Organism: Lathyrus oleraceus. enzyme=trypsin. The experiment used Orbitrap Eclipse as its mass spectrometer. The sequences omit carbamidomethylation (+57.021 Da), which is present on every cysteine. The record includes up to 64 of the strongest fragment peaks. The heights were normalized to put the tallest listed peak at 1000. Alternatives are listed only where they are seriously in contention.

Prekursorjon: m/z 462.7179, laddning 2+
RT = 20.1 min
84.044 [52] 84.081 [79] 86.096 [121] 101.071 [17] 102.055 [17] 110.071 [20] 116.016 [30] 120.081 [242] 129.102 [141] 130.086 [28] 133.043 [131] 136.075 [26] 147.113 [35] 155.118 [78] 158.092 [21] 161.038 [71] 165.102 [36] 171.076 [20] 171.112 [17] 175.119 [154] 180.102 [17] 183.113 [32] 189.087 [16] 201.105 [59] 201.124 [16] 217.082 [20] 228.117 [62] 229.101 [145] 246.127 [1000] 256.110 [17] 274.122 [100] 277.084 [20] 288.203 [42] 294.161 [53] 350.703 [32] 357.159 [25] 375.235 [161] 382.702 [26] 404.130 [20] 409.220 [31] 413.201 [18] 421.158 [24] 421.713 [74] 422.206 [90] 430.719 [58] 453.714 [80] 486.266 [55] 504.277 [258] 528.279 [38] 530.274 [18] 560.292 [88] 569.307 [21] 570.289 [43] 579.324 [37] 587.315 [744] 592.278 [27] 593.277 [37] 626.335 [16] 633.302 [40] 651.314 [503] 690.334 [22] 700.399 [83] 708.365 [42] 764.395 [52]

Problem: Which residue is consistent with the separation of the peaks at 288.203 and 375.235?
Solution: The gap amounts to 87.032; the matching residue is serine (S) at residue mass 87.032.

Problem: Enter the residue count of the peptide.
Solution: The peptide has 7 residues.

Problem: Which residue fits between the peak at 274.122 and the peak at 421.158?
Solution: Difference 147.036, in line with methionine (M) with oxidation (residue mass 147.035).

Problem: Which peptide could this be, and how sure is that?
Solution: CIM(+15.99)ESLR
Chance of being right: 0.99

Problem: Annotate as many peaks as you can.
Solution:
imm. E-H2O: 84.044
imm. L/I: 86.096
imm. E: 102.055
a1: 133.043
y1-NH3: 158.092
y1: 175.119
int SL-H2O: 183.113
int ES-CO: 189.087
int SL: 201.124
int ES: 217.082
a2: 246.127
b2-H2O: 256.110
b2: 274.122
int M(+15.99)E: 277.084
y2: 288.203
y6-CH4SO++: 350.703
b3-CH4SO: 357.159
y3: 375.235
y6++: 382.702
b3: 421.158
prec-CH4SO++: 430.719
prec-H2O++: 453.714
y4-H2O: 486.266
y4: 504.277
y5-CH4SO: 587.315
y5-H2O: 633.302
y5: 651.314
y6-CH4SO: 700.399
y6: 764.395

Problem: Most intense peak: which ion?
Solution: Peak m/z 246.127 -> a2: the first 2 residues (CI), charge 1+, minus CO.

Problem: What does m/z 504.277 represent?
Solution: m/z 504.277 = y4; the last 4 residues (ESLR), charge 1+.